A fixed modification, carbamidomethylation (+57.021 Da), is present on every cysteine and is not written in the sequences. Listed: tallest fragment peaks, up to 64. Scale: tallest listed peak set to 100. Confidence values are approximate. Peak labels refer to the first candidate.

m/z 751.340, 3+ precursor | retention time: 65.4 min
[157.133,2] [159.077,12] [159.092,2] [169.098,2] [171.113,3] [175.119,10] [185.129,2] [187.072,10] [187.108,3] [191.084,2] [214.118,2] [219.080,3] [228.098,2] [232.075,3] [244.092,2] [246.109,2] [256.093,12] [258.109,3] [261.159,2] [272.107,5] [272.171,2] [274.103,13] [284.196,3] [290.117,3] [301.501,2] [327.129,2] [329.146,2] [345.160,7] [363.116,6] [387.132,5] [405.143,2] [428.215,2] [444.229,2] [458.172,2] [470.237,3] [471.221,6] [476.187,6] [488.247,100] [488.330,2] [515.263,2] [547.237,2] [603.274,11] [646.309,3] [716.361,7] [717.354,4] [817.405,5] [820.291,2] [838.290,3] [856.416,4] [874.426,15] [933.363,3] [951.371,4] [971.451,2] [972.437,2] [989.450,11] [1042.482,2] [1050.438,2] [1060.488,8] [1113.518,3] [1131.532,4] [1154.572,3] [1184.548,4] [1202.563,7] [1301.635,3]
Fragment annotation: 175.12: y(1) +R, 488.25: y(4) +PSE, 603.27: y(5) +D, 716.36: y(6) +I, 817.41: y(7) +T, 874.43: y(8) +G, 989.45: y(9) +D, 1060.49: y(10) +A, 1131.53: y(11) +A, 1202.56: y(12) +A, 1301.64: y(13) +V, 187.07: b(2) +DA, 274.10: b(3) +S, 405.14: b(4) +M, 476.19: b(5) +A, 838.29: b(8) +MCA, 951.37: b(9) +L, 1050.44: b(10) +V, 470.24: y(4)-H2O, 471.22: y(4)-NH3, 856.42: y(8)-H2O, 971.45: y(9)-H2O, 972.44: y(9)-NH3, 1042.48: y(10)-H2O, 1113.52: y(11)-H2O, 1184.55: y(12)-H2O, 256.09: b(3)-H2O, 387.13: b(4)-H2O, 458.17: b(5)-H2O, 933.36: b(9)-H2O, 159.08: a(2), 246.11: a(3), 157.13: int(AL-CO), 171.11: int(VA), 185.13: int(AL), 191.08: int(SM-CO), 214.12: int(AAA), 219.08: int(SM), 232.08: int(CA), 244.09: int(ADG), 258.11: int(AAD), 272.11: int(ASM-H2O), 284.20: int(ALV), 290.12: int(ASM), 329.15: int(AAAD), 345.16: int(CAL), 363.12: int(AMC), 444.23: int(CALV)
Peptide call: DASMAMCALVAAADGTIDPSER
Match confidence: near certain, 99%
Theoretical neutral mass: 2250.9919 Da
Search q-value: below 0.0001
Observed mass: 2250.998 Da

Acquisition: Organism(s): Streptomyces peucetius subsp. caesius. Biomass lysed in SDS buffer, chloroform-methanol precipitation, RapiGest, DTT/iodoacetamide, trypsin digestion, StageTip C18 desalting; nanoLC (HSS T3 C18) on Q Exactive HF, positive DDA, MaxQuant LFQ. The peptides come from proteins digested with trypsin. The mass spectrometer used was Q Exactive HF, with HCD as the fragmentation method.